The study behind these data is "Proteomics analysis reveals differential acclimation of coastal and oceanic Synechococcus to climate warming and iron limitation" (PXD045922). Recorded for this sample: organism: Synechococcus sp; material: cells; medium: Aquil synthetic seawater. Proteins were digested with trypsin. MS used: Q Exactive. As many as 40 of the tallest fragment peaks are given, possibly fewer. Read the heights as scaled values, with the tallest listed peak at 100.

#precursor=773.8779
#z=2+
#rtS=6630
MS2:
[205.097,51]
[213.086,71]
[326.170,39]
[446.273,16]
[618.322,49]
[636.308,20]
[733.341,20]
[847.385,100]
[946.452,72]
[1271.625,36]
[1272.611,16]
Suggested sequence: FGAPDIVNDGDSIAR
Confidence: 99%
PTMs: none
Formula: C66H103N19O24
Error: -0.7 ppm
Share of listed intensity explained: 97%
Bonds covered: 7 of 14
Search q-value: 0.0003
Precursor neutral mass: 1545.741 Da
Residues whose order the peaks leave open: F1-G2, P4-I6, G10-D11, S12-R15
Fragment assignments: 205.097 -> b2, 213.086 -> internal PD, 326.170 -> internal PDI, 446.273 -> y4, 618.322 -> y6, 636.308 -> y12^2, 733.341 -> y7, 847.385 -> y8, 946.452 -> y9, 1271.625 -> y12